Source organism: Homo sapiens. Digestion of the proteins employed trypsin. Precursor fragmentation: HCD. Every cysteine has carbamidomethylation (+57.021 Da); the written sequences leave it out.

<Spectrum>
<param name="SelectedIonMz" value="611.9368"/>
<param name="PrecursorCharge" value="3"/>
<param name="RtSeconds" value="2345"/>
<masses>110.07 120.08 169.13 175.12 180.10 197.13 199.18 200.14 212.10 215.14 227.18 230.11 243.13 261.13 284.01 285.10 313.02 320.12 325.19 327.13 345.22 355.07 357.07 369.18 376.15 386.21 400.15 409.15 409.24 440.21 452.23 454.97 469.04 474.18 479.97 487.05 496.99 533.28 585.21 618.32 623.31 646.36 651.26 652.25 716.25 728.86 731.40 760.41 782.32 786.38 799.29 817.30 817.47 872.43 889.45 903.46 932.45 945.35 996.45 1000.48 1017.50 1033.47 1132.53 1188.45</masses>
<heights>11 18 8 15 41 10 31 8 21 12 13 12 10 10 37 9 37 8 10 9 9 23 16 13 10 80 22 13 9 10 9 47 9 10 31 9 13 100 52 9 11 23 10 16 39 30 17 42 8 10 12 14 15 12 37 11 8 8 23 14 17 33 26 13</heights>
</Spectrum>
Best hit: HM(ox)DGQMTQENIFPNR (99%)
Mods: oxidation on M2
Formula: C75H116N24O26S2
Precursor mass error: -2.6 ppm
Matched intensity: 49%
Bonds covered: 10 of 14
Neutral mass: 1832.789 Da
Stretches of unproven order: H1-M2, D3-Q5, P13-N14
Labelled peaks: 110.07 is imm(H) | 120.08 is imm(F) | 175.12 is y1 | 212.10 is int PN | 230.11 is int TQ | 285.10 is b2 | 369.18 is y3-NH3 | 386.21 is y3 | 400.15 is b7-H2O++ | 409.15 is b7++ | 533.28 is y4 | 585.21 is b5 | 646.36 is y5 | 651.26 is b11++ | 652.25 is b6-CH4SO | 716.25 is b6 | 760.41 is y6 | 799.29 is b7-H2O | 817.30 is b7 | 872.43 is y7-NH3 | 889.45 is y7 | 945.35 is b8 | 1000.48 is y8-NH3 | 1017.50 is y8 | 1188.45 is b10